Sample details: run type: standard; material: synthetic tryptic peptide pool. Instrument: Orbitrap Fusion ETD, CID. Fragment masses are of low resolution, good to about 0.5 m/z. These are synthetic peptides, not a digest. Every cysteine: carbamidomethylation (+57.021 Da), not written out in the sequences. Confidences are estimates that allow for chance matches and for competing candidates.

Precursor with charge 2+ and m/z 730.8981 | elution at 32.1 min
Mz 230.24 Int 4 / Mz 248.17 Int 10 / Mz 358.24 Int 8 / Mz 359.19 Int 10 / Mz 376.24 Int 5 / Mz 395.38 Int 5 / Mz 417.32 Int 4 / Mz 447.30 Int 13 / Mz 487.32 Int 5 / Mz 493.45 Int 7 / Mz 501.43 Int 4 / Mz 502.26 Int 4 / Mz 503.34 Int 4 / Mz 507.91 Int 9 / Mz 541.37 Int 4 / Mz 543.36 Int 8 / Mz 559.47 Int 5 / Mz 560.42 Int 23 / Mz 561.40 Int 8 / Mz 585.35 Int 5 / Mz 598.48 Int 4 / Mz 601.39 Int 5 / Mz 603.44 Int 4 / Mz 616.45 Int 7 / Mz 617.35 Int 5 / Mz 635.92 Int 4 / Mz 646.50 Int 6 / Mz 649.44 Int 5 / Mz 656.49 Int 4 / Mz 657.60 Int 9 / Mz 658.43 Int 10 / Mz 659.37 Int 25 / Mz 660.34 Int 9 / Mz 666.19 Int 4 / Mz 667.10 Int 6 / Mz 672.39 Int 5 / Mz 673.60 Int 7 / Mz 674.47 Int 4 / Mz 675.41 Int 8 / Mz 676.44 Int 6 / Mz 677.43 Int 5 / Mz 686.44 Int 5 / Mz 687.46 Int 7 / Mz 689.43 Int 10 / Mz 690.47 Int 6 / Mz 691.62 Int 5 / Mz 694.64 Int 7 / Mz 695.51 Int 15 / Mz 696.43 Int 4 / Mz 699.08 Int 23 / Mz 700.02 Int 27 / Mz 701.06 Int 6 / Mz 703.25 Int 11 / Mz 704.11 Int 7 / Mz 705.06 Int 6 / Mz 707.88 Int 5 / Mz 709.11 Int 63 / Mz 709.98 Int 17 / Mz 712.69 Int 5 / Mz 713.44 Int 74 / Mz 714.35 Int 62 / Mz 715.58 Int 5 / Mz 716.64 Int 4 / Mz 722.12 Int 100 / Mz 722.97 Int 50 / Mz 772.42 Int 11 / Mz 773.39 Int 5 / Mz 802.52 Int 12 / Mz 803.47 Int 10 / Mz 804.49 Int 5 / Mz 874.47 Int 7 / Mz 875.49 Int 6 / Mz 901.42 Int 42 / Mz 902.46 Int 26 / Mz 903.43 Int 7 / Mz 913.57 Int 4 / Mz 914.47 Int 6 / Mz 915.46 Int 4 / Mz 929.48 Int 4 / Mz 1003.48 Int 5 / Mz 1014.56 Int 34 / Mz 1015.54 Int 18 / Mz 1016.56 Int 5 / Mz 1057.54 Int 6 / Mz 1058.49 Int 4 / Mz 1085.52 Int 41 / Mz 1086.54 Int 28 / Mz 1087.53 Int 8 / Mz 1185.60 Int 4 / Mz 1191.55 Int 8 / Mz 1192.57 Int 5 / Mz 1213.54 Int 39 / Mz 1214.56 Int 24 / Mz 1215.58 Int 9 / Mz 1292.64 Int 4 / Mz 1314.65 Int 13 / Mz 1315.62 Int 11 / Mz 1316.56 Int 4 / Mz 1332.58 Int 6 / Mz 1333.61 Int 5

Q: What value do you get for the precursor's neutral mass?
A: Neutral mass = 2 × (m/z − 1.00728) = 1459.782 Da.

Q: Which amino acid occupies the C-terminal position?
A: That is lysine (K).

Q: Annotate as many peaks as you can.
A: y2 248.17 | y3 376.24 | y4 447.30 | y5 560.42 | y6 689.43 | y7 802.52 | y10 1191.55 | b5 659.37 | b6 772.42 | b7 901.42 | b8 1014.56 | b8(2+) 507.91 | b9 1085.52 | b10 1213.54 | b11 1314.65 | y2-18 230.24 | y3-18 358.24 | y3-17 359.19 | y6-17 672.39 | y8-18 913.57 | y8-17 914.47 | a9 1057.54 | precursor-18(2+) 722.12 | y5 isotope 561.40 | b5 isotope 660.34 | y6 isotope 690.47 | b6 isotope 773.39 | b7 isotope 902.46 | y8-17 isotope 915.46 | b8 isotope 1015.54 | b9 isotope 1086.54 | y10 isotope 1192.57 | b10 isotope 1214.56 | b11 isotope 1315.62

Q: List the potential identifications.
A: LREMELELAQTK
Conf.: probable

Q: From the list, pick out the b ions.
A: b5, b6, b7, b8, b9, b10 and b11.